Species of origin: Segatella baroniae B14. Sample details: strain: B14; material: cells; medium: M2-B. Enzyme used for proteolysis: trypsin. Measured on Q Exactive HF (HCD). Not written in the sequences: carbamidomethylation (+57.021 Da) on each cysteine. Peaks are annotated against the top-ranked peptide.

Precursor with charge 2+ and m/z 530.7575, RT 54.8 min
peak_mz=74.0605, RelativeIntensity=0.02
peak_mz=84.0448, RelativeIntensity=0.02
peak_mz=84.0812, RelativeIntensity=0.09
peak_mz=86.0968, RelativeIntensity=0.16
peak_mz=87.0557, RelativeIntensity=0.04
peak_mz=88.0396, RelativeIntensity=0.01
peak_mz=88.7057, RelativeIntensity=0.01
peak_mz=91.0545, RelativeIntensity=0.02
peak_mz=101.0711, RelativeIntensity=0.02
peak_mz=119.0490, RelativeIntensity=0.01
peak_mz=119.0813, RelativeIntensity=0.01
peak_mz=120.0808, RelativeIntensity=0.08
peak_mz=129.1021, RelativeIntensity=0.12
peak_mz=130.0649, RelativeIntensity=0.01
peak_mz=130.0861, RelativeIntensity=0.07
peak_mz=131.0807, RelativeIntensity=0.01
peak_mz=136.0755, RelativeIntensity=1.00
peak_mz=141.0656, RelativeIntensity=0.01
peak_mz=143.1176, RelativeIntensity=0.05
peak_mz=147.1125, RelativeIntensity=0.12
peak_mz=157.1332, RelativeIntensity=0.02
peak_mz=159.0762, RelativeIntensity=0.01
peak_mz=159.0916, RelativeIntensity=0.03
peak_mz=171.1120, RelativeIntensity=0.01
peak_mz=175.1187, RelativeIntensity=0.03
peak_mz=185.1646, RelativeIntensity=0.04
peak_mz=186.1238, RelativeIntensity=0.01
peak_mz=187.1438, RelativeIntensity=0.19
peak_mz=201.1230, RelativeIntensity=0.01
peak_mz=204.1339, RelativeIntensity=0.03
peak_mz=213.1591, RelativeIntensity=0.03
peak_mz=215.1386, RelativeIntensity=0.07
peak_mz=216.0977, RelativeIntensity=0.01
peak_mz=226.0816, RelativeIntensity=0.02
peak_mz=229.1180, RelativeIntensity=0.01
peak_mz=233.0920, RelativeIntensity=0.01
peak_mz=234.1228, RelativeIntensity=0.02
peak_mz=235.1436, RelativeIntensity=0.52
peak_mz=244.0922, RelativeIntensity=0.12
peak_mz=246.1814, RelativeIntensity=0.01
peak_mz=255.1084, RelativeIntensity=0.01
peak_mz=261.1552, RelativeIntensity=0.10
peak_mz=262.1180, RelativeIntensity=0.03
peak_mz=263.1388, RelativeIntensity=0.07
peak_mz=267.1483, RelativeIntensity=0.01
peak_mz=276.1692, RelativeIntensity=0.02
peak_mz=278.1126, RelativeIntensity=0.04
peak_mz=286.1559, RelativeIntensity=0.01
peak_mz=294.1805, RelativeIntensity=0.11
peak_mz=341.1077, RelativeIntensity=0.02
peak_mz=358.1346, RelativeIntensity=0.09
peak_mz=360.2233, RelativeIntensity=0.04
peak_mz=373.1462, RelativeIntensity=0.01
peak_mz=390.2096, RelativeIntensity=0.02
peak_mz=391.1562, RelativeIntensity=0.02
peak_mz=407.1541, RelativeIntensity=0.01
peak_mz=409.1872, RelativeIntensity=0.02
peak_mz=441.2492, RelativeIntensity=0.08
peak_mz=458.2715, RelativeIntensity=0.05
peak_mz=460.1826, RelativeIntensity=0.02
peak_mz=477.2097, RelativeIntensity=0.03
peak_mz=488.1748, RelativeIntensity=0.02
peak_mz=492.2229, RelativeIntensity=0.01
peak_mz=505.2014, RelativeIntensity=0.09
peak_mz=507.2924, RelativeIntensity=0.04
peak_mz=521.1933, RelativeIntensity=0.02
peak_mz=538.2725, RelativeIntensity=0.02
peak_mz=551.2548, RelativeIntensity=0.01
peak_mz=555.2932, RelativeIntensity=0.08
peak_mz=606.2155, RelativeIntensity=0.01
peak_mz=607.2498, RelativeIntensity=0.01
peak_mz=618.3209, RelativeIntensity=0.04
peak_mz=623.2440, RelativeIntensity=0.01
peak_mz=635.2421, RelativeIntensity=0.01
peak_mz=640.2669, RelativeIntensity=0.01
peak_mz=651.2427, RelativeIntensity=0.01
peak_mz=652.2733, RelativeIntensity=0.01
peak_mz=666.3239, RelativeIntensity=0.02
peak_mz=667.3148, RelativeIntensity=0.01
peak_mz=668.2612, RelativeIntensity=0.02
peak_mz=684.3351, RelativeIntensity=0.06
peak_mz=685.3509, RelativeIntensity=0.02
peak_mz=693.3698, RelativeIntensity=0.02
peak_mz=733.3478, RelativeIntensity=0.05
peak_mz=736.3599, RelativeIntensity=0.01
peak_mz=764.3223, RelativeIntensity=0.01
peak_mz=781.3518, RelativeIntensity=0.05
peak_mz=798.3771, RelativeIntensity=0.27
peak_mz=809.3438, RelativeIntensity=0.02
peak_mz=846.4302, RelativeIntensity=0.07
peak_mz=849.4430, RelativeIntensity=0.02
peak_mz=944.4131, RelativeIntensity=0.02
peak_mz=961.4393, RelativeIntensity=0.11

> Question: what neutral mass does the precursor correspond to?
The m/z less the proton mass (1.00728), all multiplied by 2, is 1059.500 Da.

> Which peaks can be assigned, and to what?
ion	m/z
y1	147.1125
y2	294.1805
y3	441.2492
y4	555.2932
y5	684.3351
y6	798.3771
y7	961.4393
b2	263.1388
y1-18	129.1021
y1-17	130.0861
y2-18	276.1692
y5-18	666.3239
y6-17	781.3518
y7-17	944.4131
a2	235.1436
int(NE-28)	216.0977
int(NE-18)	226.0816
int(NF-28)	234.1228
int(NE)	244.0922
int(NF)	262.1180
int(YN)	278.1126
int(NEN)	358.1346
int(YNE)	407.1541
int(NFF)	409.1872
int(NENF)	505.2014
E-18 immonium	84.0448
K-17 immonium	84.0812
N immonium	87.0557
F immonium	120.0808
Y immonium	136.0755

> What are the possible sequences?
VYNENFFK - very high
Probably mixed in: TLLDIDNTR, 2+, precursor 530.78. Ions: y1 175.1187, b2 215.1386, y3 390.2096, y5 618.3209, y6 733.3478, y7 846.4302